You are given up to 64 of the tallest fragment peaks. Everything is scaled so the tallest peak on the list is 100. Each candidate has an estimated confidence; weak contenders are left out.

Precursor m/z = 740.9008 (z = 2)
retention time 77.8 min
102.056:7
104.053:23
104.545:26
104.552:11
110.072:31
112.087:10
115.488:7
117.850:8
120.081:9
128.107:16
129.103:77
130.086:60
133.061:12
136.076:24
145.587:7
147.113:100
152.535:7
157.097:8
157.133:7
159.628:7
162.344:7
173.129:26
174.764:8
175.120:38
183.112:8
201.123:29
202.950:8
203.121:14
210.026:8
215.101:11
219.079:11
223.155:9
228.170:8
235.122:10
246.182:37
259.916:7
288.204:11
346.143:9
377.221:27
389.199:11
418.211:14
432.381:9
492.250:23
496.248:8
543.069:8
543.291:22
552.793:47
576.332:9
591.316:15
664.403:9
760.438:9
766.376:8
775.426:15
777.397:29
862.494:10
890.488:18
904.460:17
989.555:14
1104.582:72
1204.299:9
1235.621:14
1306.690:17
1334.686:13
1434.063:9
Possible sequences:
  VTEGRPHIVDMVK, firm, 99%
Modifications: none; Molecular formula: C64H109N19O19S; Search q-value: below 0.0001; Protein's organism: Bordetella bronchiseptica; Observed mass: 1479.787 Da; Residues whose order the peaks leave open: V1-T2, G4-R5, P6-H7
Peak identities:
102.056:7 imm(E)
104.053:23 imm(M)
104.545:26 unknown
104.552:11 unknown
110.072:31 imm(H)
112.087:10 imm(R-NH3)
115.488:7 unknown
117.850:8 unknown
120.081:9 unknown
128.107:16 unknown
129.103:77 y(1)-H2O
130.086:60 y(1)-NH3
133.061:12 unknown
136.076:24 unknown
145.587:7 unknown
147.113:100 y(1)
152.535:7 unknown
157.097:8 unknown
157.133:7 unknown
159.628:7 unknown
162.344:7 unknown
173.129:26 a(2)
174.764:8 unknown
175.120:38 unknown
183.112:8 b(2)-H2O
201.123:29 b(2)
202.950:8 unknown
203.121:14 unknown
210.026:8 unknown
215.101:11 internal VD
219.079:11 unknown
223.155:9 unknown
228.170:8 y(2)-H2O
235.122:10 unknown
246.182:37 y(2)
259.916:7 unknown
288.204:11 unknown
346.143:9 internal VDM
377.221:27 y(3)
389.199:11 b(7)++
418.211:14 unknown
432.381:9 unknown
492.250:23 y(4)
496.248:8 unknown
543.069:8 unknown
543.291:22 b(5)
552.793:47 b(10)++
576.332:9 y(10)++
591.316:15 y(5)
664.403:9 unknown
760.438:9 unknown
766.376:8 unknown
775.426:15 unknown
777.397:29 b(7)
862.494:10 a(8)
890.488:18 b(8)
904.460:17 unknown
989.555:14 b(9)
1104.582:72 b(10)
1204.299:9 unknown
1235.621:14 b(11)
1306.690:17 a(12)
1334.686:13 b(12)
1434.063:9 unknown

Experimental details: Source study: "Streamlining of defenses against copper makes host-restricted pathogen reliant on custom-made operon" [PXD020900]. This one is from Bordetella bronchiseptica. Conditions of this sample: material: cells; medium: Stainer-Scholte medium. Proteolysis: trypsin. MS used: Q Exactive.